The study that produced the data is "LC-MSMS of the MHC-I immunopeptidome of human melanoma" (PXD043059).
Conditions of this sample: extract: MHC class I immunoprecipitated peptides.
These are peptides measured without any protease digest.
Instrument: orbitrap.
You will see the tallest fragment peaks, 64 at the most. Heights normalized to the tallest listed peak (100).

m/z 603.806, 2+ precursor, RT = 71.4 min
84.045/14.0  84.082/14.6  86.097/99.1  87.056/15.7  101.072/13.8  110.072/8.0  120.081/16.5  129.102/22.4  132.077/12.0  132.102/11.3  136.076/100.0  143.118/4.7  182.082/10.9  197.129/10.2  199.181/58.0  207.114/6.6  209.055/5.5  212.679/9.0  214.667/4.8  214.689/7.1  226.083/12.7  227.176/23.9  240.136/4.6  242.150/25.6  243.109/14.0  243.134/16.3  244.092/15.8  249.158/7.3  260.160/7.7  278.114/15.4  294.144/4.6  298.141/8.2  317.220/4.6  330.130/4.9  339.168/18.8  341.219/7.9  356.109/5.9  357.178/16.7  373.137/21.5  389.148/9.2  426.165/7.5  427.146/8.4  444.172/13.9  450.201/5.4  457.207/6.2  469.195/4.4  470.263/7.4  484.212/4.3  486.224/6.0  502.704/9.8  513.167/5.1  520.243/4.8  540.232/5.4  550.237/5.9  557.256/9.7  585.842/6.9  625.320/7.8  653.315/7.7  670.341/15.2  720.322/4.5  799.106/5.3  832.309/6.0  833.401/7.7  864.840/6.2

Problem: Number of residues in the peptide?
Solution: Its length is 10 residues.

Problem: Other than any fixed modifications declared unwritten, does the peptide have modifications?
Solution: Nope.

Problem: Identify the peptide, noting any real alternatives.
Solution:
#1 LLNEEAYNQL [0.99]

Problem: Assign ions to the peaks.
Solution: immonium Y at 136.076, immonium L/I at 86.097, a2 at 199.181, y2-H2O at 242.150, b2 at 227.176, internal NEE at 373.137, y3-NH3 at 357.178, y2-NH3 at 243.134, internal NE at 244.092, immonium N at 87.056, internal YN at 278.114, b6 at 670.341, internal NQ at 243.109, immonium E-H2O at 84.045, internal NEEA at 444.172, immonium Q at 101.072, internal NE-H2O at 226.083, y1 at 132.102, b3 at 341.219, y2 at 260.160, b7 at 833.401, b6-NH3 at 653.315, b4 at 470.263, internal EEA at 330.130, y4-NH3 at 520.243, y6-NH3 at 720.322